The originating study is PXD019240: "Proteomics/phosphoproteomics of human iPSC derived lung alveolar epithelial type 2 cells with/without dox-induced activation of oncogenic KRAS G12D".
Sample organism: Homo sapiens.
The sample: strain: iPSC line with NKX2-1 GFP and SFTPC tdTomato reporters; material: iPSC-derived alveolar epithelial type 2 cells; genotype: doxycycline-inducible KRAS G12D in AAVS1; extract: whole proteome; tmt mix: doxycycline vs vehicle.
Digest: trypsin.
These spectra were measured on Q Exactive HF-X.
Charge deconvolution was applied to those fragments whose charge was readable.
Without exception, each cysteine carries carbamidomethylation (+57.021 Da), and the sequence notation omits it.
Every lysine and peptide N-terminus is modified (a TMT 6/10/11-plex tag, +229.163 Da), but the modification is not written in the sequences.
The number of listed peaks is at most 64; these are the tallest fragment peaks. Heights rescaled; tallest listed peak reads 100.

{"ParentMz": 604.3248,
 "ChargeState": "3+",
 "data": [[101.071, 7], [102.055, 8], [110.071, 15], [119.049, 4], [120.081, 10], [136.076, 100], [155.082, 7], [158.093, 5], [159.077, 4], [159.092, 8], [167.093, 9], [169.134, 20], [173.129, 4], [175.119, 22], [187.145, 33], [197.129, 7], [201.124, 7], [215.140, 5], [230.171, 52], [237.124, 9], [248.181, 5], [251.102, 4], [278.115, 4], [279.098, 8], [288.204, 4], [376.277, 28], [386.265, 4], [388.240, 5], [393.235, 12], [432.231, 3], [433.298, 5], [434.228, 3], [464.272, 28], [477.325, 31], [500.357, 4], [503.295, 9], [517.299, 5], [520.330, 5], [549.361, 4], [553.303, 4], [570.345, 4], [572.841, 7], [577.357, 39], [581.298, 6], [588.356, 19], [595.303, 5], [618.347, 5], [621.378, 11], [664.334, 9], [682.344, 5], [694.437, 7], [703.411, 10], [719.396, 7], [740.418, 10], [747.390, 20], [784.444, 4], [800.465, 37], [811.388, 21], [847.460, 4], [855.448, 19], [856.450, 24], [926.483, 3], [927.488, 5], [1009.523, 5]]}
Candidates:
#1 M[+15.9949]GFTEVTPVTGASLR, 99%
Mods: oxidation on M1 | Chemical formula: C76[13C]4H132N19[15N]O25S | Calculated monoisotopic mass: 1809.9498 Da | Explained intensity: 29% | Bond coverage: 9 of 14 | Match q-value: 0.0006 | From protein: Double-stranded RNA-specific adenosine deaminase (ADAR, P55265) | Protein positions: 802-816 | Taxon: Homo sapiens | Measured neutral mass: 1809.953 Da
Ion assignments: y1 at 175.119, y2 at 288.204, y5 at 503.295, y7 at 703.411, y8 at 800.465, b2 at 434.228, b3 at 581.298, b4 at 682.344, b5 at 811.388, y1-NH3 at 158.093, b3-CH4SO at 517.299, b4-CH4SO at 618.347, b4-H2O at 664.334, b5-CH4SO at 747.390, a3 at 553.303, immonium E at 102.055, immonium F at 120.081, cleaved tag at 230.171